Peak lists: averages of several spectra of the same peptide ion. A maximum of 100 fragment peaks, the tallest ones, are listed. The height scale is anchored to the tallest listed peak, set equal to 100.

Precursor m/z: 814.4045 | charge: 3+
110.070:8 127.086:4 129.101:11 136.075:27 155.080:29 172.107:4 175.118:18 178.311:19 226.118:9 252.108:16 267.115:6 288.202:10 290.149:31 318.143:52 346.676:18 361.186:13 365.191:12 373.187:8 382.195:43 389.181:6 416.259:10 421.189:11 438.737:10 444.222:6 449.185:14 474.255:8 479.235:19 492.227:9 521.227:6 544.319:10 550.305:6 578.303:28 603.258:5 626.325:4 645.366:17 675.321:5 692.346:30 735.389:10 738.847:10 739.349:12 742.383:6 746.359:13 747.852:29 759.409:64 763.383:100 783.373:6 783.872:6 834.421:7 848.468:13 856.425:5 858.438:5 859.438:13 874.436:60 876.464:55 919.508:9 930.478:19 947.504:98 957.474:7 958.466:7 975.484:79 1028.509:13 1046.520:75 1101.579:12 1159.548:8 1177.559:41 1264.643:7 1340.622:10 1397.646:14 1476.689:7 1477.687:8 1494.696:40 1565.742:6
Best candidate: HNINVNAIAPGYMATN(deam)NTQQLR [0.98]
Modifications: deamidation on N16 | Chemical formula: C103H165N33O34S | Calculated mass: 2440.1917 Da | Cleavages seen: 20 of 21 | Species: Escherichia coli
Fragment annotation: {"175.118": "y1+", "288.202": "y2+", "416.259": "y3+", "544.319": "y4+", "645.366": "y5+", "759.409": "y6+", "874.436": "y7+", "975.484": "y8+", "1046.520": "y9+", "1177.559": "y10+", "1340.622": "y11+", "1397.646": "y12+", "1494.696": "y13+", "747.852": "y13++", "1565.742": "y14+", "783.373": "y14++", "252.108": "b2+", "365.191": "b3+", "479.235": "b4+", "578.303": "b5+", "692.346": "b6+", "346.676": "b6++", "763.383": "b7+", "382.195": "b7++", "876.464": "b8+", "438.737": "b8++", "947.504": "b9+", "474.255": "b9++", "1101.579": "b11+", "1264.643": "b12+", "742.383": "y6-NH3+", "856.425": "y7-H2O+", "957.474": "y8-H2O+", "1028.509": "y9-H2O+", "1159.548": "y10-H2O+", "1476.689": "y13-H2O+", "738.847": "y13-H2O++", "675.321": "b6-NH3+", "746.359": "b7-NH3+", "373.187": "b7-H2O++", "859.438": "b8-NH3+", "930.478": "b9-NH3+", "550.305": "a5+", "735.389": "a7+", "848.468": "a8+", "919.508": "a9+", "127.086": "PG-CO internal", "155.080": "PG internal", "226.118": "APG internal", "318.143": "PGY internal", "389.181": "APGY internal", "449.185": "PGYM internal", "110.070": "imm H", "136.075": "imm Y", "739.349": "y13-H2O++ 13C", "783.872": "y14++ 13C", "958.466": "y8-H2O+ 13C", "1477.687": "y13-H2O+ 13C"}

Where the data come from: Species of origin: Escherichia coli. Peptide fragmentation: HCD.